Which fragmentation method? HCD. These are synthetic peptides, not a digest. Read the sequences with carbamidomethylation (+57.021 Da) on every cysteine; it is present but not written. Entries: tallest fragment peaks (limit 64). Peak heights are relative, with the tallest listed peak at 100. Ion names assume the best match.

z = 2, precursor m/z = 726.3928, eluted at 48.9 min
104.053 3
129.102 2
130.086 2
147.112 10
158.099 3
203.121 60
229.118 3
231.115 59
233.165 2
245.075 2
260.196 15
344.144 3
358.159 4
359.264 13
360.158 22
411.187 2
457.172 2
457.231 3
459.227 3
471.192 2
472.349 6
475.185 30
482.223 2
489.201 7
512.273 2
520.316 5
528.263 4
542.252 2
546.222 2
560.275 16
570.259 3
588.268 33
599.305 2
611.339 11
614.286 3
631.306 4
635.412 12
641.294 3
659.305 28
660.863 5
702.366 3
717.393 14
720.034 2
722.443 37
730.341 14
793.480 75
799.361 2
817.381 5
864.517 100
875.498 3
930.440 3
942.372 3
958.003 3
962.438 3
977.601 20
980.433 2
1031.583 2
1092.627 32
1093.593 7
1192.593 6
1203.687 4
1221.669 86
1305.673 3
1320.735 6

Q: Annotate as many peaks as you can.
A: y1 +K = 147.112, y2 +L = 260.196, y3 +V = 359.264, y4 +I = 472.349, y5 +Y = 635.412, y6 +S = 722.443, y7 +A = 793.480, y8 +A = 864.517, y9 +L = 977.601, y10 +D = 1092.627, y11 +E = 1221.669, y11 2+ = 611.339, y12 +V = 1320.735, b2 +MV = 231.115, b3 +E = 360.158, b4 +D = 475.185, b5 +L = 588.268, b6 +A = 659.305, b7 +A = 730.341, b8 +S = 817.381, b9 +Y = 980.433, b11 +IV = 1192.593, b12 +L = 1305.673, y1-H2O = 129.102, y1-NH3 = 130.086, b4-H2O = 457.172, b5-H2O = 570.259, b6-H2O = 641.294, b8-H2O = 799.361, a2 = 203.121, a5 = 560.275, a6 = 631.306, prec-H2O 2+ = 717.393, internal-VE = 229.118, internal-ED = 245.075, internal-VED = 344.144, internal-EDL = 358.159, internal-VEDL = 457.231, M immonium = 104.053

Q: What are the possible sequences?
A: MVEDLAASYIVLK (confidence 0.99)